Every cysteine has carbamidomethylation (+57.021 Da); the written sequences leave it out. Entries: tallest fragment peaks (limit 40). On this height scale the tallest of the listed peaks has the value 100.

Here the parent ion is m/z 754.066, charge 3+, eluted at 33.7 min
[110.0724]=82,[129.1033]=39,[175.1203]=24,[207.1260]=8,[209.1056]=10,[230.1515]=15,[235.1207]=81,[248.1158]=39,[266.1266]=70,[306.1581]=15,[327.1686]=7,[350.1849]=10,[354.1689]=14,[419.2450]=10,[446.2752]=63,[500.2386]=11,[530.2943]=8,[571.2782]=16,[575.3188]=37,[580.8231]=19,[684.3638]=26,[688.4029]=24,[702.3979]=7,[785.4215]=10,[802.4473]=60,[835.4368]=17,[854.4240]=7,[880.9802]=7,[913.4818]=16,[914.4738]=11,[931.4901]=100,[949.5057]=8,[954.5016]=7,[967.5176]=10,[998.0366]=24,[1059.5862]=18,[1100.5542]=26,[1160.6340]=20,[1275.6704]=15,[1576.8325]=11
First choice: AGHPHALSTLDTKENLEGTLR 99%
PTMs: none | Chemical formula: C96H158N30O33 | Theoretical neutral mass: 2259.1608 Da | Protein: LIM domain kinase 2 (LIMK2, P53671) | Species: Homo sapiens | Observed mass: 2259.176 Da | Residues the ladder does not order: A1-H3, S8-L10, G18-L20
Ions assigned: 175.1203 [y(1)], 446.2752 [y(4)], 575.3188 [y(5)], 688.4029 [y(6)], 802.4473 [y(7)], 931.4901 [y(8)], 1059.5862 [y(9)], 530.2943 [y(9) 2+], 1160.6340 [y(10)], 580.8231 [y(10) 2+], 1275.6704 [y(11)], 1576.8325 [y(14)], 880.9802 [y(16) 2+], 949.5057 [y(17) 2+], 998.0366 [y(18) 2+], 266.1266 [b(3)], 500.2386 [b(5)], 571.2782 [b(6)], 684.3638 [b(7)], 1100.5542 [b(11)], 785.4215 [y(7)-NH3], 913.4818 [y(8)-H2O], 248.1158 [b(3)-H2O], 967.5176 [b(10)-H2O], 207.1260 [HP-CO internal], 209.1056 [HA internal], 230.1515 [TK internal], 235.1207 [HP internal], 306.1581 [PHA internal], 419.2450 [PHAL internal], 110.0724 [H immonium]

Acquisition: The sample derives from Homo sapiens. Ions fragmented via HCD.